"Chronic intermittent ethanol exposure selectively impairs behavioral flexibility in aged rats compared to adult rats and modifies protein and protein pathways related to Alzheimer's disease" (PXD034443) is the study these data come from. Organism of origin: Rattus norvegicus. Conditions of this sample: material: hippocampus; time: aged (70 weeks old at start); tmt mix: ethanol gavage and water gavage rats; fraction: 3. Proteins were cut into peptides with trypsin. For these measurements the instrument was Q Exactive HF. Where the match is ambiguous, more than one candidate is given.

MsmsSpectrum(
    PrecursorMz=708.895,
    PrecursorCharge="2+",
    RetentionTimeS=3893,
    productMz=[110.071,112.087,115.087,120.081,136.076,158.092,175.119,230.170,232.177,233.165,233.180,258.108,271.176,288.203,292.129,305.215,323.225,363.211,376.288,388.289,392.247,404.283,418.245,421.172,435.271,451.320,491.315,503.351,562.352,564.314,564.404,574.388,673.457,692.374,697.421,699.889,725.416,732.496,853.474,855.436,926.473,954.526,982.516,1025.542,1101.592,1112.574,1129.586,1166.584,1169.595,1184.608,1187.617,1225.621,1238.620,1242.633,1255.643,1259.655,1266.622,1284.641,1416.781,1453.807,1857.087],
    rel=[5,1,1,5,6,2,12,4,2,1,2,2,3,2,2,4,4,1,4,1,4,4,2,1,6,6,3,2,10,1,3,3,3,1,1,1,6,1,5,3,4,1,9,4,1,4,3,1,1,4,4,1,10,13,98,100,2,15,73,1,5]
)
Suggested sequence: [TMTpro]-SVAYQEFLR
ID confidence: 0.99
Next best: n/a
Elemental formula: C59[13C]7H102N14[15N]2O18 | Calculated monoisotopic mass: 1415.7734 Da | Backbone bonds with an ion: 8 of 8 | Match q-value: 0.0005 | Observed mass: 1415.775 Da | Cleavage: one end was not made by the enzyme | Order taken from the database: none
Fragment ions: immonium R-NH3 112.087, immonium F 120.081, immonium Y 136.076, y1-NH3 158.092, y1 175.119, y2-NH3 271.176, y2 288.203, whole tag 305.215, b1 392.247, y3-NH3 418.245, YQE internal 421.172, y3 435.271, b2 491.315, b3 562.352, y4 564.314, y5 692.374, a4 697.421, prec-H2O++ 699.889, b4 725.416, b5 853.474, y6 855.436, y7 926.473, a6 954.526, b6 982.516, y8 1025.542, a7 1101.592, b7 1129.586, prec 1416.781